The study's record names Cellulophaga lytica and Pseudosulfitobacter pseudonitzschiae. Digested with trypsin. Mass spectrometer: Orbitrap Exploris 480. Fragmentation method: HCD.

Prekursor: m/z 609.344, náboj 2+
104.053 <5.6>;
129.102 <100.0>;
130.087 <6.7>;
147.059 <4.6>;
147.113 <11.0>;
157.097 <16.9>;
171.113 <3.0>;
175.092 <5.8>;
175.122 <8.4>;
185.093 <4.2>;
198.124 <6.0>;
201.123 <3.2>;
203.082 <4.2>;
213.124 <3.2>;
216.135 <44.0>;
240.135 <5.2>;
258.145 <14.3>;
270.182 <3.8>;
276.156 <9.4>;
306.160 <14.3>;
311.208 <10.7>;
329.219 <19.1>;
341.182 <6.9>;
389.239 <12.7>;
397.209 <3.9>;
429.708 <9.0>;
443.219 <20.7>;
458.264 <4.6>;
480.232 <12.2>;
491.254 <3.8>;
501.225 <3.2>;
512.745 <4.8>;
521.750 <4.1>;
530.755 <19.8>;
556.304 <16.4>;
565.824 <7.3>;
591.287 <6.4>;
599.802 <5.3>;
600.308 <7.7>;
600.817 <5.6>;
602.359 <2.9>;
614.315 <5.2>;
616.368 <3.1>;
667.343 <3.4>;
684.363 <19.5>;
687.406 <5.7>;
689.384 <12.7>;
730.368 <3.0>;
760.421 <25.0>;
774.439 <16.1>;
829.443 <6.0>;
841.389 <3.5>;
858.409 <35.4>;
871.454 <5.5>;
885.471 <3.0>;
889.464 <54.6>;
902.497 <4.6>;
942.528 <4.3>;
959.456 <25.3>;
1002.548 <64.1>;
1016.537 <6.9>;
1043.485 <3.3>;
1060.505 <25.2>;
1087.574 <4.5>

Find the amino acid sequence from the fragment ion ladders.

The precursor appears at m/z 609.344 with charge 2+; its neutral mass is 1216.673 Da.

Here is the y series, read from the C-terminus and starting from water plus a proton (19.018):
y1 147.113: +128.095 = K
y2 276.156: +129.043 = E
y3 389.239: +113.083 = L/I
y? 689.384: +300.145 = a stretch of undetermined residues
y? 760.421: +71.037 = A
y? 889.464: +129.043 = E
y? 1002.548: +113.084 = L/I
From the end of the y ladder to the whole peptide (MH+): 215.13 = possibly K + S

Series: b; read from: N-terminus; start: a proton (1.007):
b2 216.135: +215.128 = possibly K + S
b3 329.219: +113.084 = L/I
b4 458.264: +129.045 = E
b? 730.368: +272.104 = a stretch of undetermined residues
b? 829.443: +99.075 = V
b? 942.528: +113.085 = L/I
Beyond the last b ion, up to the whole peptide (MH+, less water): 257.14 = possibly E + K, or R + T

Across the two ladders, b 730.368 to the complement of y 689.384: 201.06 = possibly N + S

From these steps alone: <gap 215.128>LEA<gap 201.06>VLEK. L is written for L/I.

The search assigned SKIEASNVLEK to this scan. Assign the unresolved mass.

The gap of 215.128 is SK, calculated 215.127.
The gap of 201.06 is SN, calculated 201.075.
Calculated mass 1216.666 Da; observed 1216.673 Da.

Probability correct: 99%
Ions assigned: 147.11: y1; 276.16: y2; 389.24: y3; 689.38: y6; 760.42: y7; 889.46: y8; 1002.55: y9; 565.82: y10^2+; 216.14: b2; 329.22: b3; 458.26: b4; 730.37: b7; 829.44: b8; 942.53: b9; 129.10: y1-H2O; 130.09: y1-NH3; 258.15: y2-H2O; 871.45: y8-H2O; 198.12: b2-H2O; 311.21: b3-H2O